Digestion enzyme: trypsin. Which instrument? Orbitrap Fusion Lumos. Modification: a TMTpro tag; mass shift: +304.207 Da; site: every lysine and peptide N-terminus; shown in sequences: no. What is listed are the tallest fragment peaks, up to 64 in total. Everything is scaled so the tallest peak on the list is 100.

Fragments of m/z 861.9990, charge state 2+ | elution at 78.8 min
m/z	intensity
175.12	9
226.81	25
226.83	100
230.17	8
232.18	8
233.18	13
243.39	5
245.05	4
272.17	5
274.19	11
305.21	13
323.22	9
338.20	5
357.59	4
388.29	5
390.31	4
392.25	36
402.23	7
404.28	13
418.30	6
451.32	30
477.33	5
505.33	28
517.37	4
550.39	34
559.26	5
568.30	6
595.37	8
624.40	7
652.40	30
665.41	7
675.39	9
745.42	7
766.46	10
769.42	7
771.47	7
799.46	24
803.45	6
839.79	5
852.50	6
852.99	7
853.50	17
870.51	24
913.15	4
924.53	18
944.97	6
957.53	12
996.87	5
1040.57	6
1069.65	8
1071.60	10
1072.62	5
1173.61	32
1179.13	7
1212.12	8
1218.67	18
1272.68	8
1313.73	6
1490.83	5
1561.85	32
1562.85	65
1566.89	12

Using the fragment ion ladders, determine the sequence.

The uncharged mass of the precursor at m/z 861.9990 (2+) is 1721.983 Da.

Stepping through the y ions from the C-terminus, beginning from water plus a proton (19.018):
y1 451.32: +432.30 = K(+304.21)
y2 550.39: +99.07 = V
y3 665.41: +115.02 = D
y4 766.46: +101.05 = T
y5 853.50: +87.04 = S
y6 924.53: +71.03 = A
y7 1071.60: +147.07 = F
y8 1218.67: +147.07 = F
From the last y ion to the intact peptide (MH+): 504.32 = a gap that fits L/I + S, or T + V, after taking off the terminal +304.21 (order open)

b ladder from the N-terminus, baseline proton = 1.007:
b1 392.25: +391.24 = S with the terminal +304.21
b2 505.33: +113.08 = L/I
b3 652.40: +147.07 = F
b4 799.46: +147.06 = F
b5 870.51: +71.05 = A
b6 957.53: +87.02 = S
b8 1173.61: +216.08 = a gap that fits C + L/I, or D + T, or E + S (order open)
b9 1272.68: +99.07 = V
MH+ less water exceeds the last b ion by 432.30, corresponding to K(+304.21)

The sequence assigned to this spectrum is SIFFASTDVK, and its computed mass is 1721.985 Da. These steps cannot tell L from I.

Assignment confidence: 99%
Explained peaks: {"305.21": "tag ion", "392.25": "b1", "451.32": "y1", "477.33": "a2", "505.33": "b2", "550.39": "y2", "624.40": "a3", "652.40": "b3", "665.41": "y3", "766.46": "y4", "771.47": "a4", "799.46": "b4", "852.50": "b5-H2O", "852.99": "p-H2O++", "853.50": "y5", "870.51": "b5", "924.53": "y6", "957.53": "b6", "1040.57": "b7-H2O", "1071.60": "y7", "1173.61": "b8", "1218.67": "y8", "1272.68": "b9", "1313.73": "y9-H2O"}